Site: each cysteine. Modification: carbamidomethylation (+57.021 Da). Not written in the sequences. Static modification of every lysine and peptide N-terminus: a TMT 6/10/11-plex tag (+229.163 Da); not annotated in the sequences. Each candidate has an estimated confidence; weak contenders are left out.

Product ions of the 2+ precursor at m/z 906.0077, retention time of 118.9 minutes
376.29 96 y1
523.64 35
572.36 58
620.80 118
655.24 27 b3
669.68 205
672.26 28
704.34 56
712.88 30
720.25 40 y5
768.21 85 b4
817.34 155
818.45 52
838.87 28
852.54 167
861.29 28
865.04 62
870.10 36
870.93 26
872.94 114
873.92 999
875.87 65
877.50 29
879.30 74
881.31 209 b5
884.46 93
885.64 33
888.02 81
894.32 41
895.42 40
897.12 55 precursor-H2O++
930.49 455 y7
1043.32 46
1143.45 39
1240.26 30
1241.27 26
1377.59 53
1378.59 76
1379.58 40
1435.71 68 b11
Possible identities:
1. DM[Oxidation]YLIPLGATDK 90%
Modified residues: oxidation on M2 | Calculated monoisotopic mass: 1809.9952 Da | Explained intensity: 26% | Bond coverage: 5 of 11 | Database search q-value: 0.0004 | Protein match: PHD finger protein 3 (PHF3, Q92576) | Residues: 1310-1321 | Organism: Homo sapiens | Neutral mass: 1810.001 Da

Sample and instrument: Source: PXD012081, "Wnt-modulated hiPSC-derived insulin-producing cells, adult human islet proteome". The biological material was derived from Homo sapiens. Recorded for this sample: run type: fraction series; material: hiPSC-derived pancreatic endocrine cells and adult pancreatic islets (mixed in TMT pool); extract: basic pH reversed-phase peptide fraction. The sample was digested using trypsin. Spectra were recorded on Orbitrap Fusion using CID fragmentation. Fragment m/z values are accurate only to about 0.5.